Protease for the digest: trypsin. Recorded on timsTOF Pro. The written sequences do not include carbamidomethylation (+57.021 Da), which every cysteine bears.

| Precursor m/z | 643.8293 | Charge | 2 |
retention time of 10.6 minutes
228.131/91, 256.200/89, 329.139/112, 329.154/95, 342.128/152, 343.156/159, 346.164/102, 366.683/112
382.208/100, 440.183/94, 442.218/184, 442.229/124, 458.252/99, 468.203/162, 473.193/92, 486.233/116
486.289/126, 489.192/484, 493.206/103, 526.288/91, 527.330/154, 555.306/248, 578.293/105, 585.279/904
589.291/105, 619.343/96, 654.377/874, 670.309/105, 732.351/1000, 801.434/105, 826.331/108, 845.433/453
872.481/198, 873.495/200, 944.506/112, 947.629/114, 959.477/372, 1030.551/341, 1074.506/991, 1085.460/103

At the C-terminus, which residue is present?
Residue: lysine (K).

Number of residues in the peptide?
It has 11 residues.

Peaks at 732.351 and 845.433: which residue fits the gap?
The interval measures 113.082 and matches leucine or isoleucine (L/I), residue mass 113.084.

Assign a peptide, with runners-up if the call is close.
LVDNIFPEDPK
Assignment confidence: confident, 99%

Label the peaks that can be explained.
585.279 [y5]; 732.351 [y6]; 366.683 [y6^2+]; 845.433 [y7]; 959.477 [y8]; 1074.506 [y9]; 442.229 [b4]; 555.306 [b5]; 578.293 [y10-H2O^2+]; 228.131 [NI internal]; 342.128 [PED internal]; 343.156 [DNI internal]; 489.192 [FPED internal]

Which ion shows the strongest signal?
m/z 732.351 = y6; the last 6 residues (FPEDPK), charge 1+.

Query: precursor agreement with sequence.
-8.8 ppm, based on a calculated m/z of 643.8350.

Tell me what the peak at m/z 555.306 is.
The ion at m/z 555.306 is b5, corresponding to the first 5 residues (LVDNI), charge 1+.